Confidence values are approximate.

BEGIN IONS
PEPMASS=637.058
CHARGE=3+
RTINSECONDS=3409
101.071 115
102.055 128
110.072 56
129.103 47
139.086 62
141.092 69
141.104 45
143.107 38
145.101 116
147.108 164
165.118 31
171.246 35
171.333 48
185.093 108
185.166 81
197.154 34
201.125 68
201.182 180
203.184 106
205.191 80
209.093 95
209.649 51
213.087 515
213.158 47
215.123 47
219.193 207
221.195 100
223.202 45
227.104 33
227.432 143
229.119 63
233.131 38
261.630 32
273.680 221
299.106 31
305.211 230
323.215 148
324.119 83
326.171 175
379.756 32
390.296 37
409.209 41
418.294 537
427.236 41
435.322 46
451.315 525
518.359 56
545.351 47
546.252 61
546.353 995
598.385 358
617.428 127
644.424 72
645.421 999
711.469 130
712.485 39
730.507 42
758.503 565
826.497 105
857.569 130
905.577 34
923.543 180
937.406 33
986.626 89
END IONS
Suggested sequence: (itraq8)-IQVLVEPDLFK(itraq8)
Confidence in the match: 99%
PTMs: an iTRAQ 8-plex tag on the N-terminus and an iTRAQ 8-plex tag on K11
Calculated monoisotopic mass: 1908.1546 Da
Share of listed intensity explained: 71%
Bond coverage: 10 of 10
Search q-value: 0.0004
Observed mass: 1908.152 Da
Fragment assignments:
| m/z | ion |
|---|---|
| 101.071 | immonium Q |
| 102.055 | immonium E |
| 185.093 | internal PD-CO |
| 185.166 | internal VL-CO |
| 201.125 | internal VE-CO |
| 209.093 | internal EP-H2O |
| 213.087 | internal PD |
| 213.158 | internal VL |
| 227.104 | internal EP |
| 229.119 | internal VE |
| 305.211 | intact tag |
| 326.171 | internal VEP |
| 390.296 | a1 |
| 418.294 | b1 |
| 451.315 | y1 |
| 518.359 | a2 |
| 546.353 | b2 |
| 598.385 | y2 |
| 617.428 | a3 |
| 645.421 | b3 |
| 711.469 | y3 |
| 730.507 | a4 |
| 758.503 | b4 |
| 826.497 | y4 |
| 857.569 | b5 |
| 923.543 | y5 |
| 986.626 | b6 |

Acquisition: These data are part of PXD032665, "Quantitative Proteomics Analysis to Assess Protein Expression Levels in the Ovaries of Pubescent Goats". The specimen is from Capra hircus. Experimental condition: strain: Anhui white goat; material: ovary; itraq mix: prepubertal and pubertal ovaries. Peptides were generated by digestion with trypsin. The experiment used Q Exactive HF as its mass spectrometer.